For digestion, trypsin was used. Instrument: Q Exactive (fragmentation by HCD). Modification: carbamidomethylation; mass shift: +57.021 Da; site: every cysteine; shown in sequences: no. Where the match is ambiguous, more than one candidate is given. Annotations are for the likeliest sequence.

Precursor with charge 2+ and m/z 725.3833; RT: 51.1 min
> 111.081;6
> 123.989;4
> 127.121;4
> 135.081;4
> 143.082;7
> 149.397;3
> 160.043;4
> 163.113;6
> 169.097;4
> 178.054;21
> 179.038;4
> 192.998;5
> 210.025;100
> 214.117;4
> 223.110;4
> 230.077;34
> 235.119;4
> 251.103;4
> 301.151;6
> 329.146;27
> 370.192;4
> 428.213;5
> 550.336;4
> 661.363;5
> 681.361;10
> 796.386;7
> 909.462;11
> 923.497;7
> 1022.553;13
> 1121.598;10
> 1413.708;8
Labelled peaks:
- y(6), 681.361
- y(7) +D, 796.386
- y(8) +L, 909.462
- y(9) +I, 1022.553
- y(10) +V, 1121.598
- b(2) +DN, 230.077
- b(3) +V, 329.146
- b(4) +V, 428.213
- a(3), 301.151
Call: DNVVILDGSNYIK
Confidence: firm, 99%
Monoisotopic mass: 1448.7511 Da
Matched intensity: 36%
Residues whose order the peaks leave open: D1-N2, G8-K13